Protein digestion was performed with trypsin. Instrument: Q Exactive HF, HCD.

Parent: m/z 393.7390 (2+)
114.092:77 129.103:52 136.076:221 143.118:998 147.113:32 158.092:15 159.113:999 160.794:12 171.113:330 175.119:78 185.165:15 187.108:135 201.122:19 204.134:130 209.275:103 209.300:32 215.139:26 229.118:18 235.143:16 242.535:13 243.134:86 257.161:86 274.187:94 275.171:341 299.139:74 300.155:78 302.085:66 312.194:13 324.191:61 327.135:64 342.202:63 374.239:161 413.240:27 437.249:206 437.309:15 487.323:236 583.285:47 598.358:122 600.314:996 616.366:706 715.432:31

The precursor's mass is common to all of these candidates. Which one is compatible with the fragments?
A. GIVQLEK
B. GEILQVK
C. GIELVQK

Best fit: C
Matched b and y ion counts: 3 for A, 5 for B and 8 for C.

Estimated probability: 99%
Identified fragments: 147.113 y1, 275.171 y2, 374.239 y3, 487.323 y4, 616.366 y5, 171.113 b2, 300.155 b3, 413.240 b4, 129.103 y1-H2O, 257.161 y2-H2O, 598.358 y5-H2O, 143.118 a2, 215.139 int. IE-CO, 243.134 int. IE, 324.191 int. ELV-H2O, 342.202 int. ELV